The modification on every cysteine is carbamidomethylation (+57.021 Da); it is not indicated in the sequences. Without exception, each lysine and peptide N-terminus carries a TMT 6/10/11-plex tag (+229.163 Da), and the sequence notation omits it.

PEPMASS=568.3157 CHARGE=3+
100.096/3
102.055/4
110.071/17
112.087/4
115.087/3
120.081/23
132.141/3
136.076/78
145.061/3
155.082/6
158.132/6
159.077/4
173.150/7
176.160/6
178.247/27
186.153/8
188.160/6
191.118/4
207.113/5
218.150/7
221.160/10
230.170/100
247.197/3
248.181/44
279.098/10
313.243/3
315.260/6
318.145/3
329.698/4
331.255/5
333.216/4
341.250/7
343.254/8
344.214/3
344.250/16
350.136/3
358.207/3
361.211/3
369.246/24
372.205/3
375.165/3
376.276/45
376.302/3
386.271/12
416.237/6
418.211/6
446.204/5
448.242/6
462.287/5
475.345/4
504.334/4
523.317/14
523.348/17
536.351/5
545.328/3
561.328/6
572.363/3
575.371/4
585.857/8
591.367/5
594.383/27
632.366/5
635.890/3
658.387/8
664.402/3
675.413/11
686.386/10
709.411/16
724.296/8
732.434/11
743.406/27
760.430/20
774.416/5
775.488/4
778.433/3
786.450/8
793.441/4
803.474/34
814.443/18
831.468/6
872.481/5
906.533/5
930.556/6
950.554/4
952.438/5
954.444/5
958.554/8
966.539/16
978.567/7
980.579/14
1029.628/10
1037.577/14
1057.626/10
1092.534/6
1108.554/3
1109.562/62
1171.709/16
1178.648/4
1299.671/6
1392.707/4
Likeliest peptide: RPGYGAYDAFK
How sure: near certain
Modified residues: only the fixed ones
Precursor mass error: +0.5 ppm
Matched intensity: 52%
Backbone bonds with an ion: 7 of 10
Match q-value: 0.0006
From protein: Eukaryotic translation initiation factor 2 subunit 1 (EIF2S1, P05198)
Species: Homo sapiens
Observed mass: 1701.925 Da
Order not shown by the fragments: P2-G5
Matched peaks: 112.087 (immonium R-NH3), 120.081 (immonium F), 136.076 (immonium Y), 230.170 (intact tag), 318.145 (int. PGY), 350.136 (int. AYD), 372.205 (b5-NH3²⁺), 375.165 (int. PGYG), 376.276 (y1), 386.271 (b1), 416.237 (b6²⁺), 446.204 (int. PGYGA), 523.317 (b3-NH3), 523.348 (y2), 594.383 (y3), 686.386 (b4-NH3), 709.411 (y4), 732.434 (a5), 743.406 (b5-NH3), 760.430 (b5), 803.474 (a6), 814.443 (b6-NH3), 831.468 (b6), 872.481 (y5), 1092.534 (b8-NH3), 1109.562 (b8), 1299.671 (y10-H2O)

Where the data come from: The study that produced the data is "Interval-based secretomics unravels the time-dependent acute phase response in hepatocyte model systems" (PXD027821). The sample was sourced from Homo sapiens. Recorded for this sample: material: secretome (cell culture supernatant). Digestion of the proteins employed trypsin. MS instrument: Q Exactive.